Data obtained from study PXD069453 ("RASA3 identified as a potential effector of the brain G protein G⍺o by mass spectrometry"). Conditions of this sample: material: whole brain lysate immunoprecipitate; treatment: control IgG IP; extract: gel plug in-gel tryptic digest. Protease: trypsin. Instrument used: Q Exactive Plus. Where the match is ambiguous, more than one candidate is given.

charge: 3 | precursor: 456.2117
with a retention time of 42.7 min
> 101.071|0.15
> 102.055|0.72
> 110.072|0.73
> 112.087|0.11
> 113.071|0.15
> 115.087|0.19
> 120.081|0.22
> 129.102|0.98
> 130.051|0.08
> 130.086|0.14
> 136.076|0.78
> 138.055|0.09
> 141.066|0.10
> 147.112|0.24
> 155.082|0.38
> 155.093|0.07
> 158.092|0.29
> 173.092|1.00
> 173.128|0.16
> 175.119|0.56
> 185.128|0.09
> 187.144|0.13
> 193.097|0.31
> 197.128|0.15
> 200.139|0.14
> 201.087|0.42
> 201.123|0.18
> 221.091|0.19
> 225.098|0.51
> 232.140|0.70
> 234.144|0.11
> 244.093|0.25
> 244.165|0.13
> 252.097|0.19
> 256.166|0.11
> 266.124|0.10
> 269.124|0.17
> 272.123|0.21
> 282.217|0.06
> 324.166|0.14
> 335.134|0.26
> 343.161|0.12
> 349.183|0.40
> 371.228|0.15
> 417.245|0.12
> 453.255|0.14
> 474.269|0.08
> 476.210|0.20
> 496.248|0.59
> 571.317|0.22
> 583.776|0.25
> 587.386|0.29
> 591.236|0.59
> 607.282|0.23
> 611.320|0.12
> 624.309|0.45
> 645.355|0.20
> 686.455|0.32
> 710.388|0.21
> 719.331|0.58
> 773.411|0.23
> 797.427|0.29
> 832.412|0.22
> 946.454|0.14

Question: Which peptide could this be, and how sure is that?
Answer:
* AEGYNLKDEDGR [0.99]

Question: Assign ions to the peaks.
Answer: 175.12 [y1]; 232.14 [y2]; 476.21 [y4]; 591.24 [y5]; 719.33 [y6]; 832.41 [y7]; 946.45 [y8]; 583.78 [y10 2+]; 201.09 [b2]; 158.09 [y1-NH3]; 173.09 [a2]; 335.13 [internal GYN]; 102.06 [immonium E]; 112.09 [immonium R-NH3]; 136.08 [immonium Y]